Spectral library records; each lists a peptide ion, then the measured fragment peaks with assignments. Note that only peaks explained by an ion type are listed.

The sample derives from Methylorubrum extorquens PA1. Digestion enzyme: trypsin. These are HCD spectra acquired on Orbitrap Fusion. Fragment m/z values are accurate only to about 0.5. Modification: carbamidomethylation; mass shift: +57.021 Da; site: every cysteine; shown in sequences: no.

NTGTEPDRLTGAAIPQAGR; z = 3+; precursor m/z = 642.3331
157.10; 3 y1-H2O
175.08; 5 y1
188.14; 14 a2
216.02; 18 b2
264.61; 26 y5++
356.17; 3 b4-H2O
374.24; 3 b4
431.12; 6 y4
485.19; 5 b5-H2O
528.29; 75 y5
529.30; 11 y5 isotope
571.87; 4 b11++
598.44; 14 b12-H2O++ or y18-H2O+++
605.96; 15 y12++
607.53; 8 b12++
636.53; 8 prec-H2O+++
711.91; 41 y14++
712.53; 37 y7
713.48; 3 y7 isotope
776.61; 17 y15++
827.07; 32 y16++
840.50; 7 y9
855.68; 100 y17++
1054.65; 21 y11
1055.63; 8 y11 isotope
1284.71; 3 b13
Estimated confidence: 0.99

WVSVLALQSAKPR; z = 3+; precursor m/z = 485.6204
159.04; 56 imm. W
175.17; 15 y1
258.08; 100 a2
272.14; 24 y2
400.31; 39 y3
435.94; 32 y8++
471.39; 13 y4
479.89; 48 prec-H2O+++
492.25; 55 y9++
558.31; 74 y5
585.18; 41 y11++ or b5
635.22; 11 y12++
656.32; 17 b6
686.43; 51 y6
799.53; 44 y7
800.63; 14 y7 isotope
983.59; 20 y9
Estimated confidence: 0.99

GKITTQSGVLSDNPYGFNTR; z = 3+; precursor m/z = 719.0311
136.23; 10 imm. Y
175.16; 7 y1
383.29; 7 b4-NH3
390.28; 11 y3
427.91; 93 y7++
493.37; 10 b10++
594.42; 100 y5 or b12++
629.21; 9 b6
642.33; 12 y11++ or b13-H2O++
757.42; 32 y6
758.40; 17 y6 isotope
773.36; 15 b8
837.38; 10 y7-NH3
854.54; 82 y7
872.54; 27 b9
873.47; 17 b9 isotope
968.46; 8 y8
1065.47; 9 y9-H2O
1072.56; 7 b11
Estimated confidence: 0.99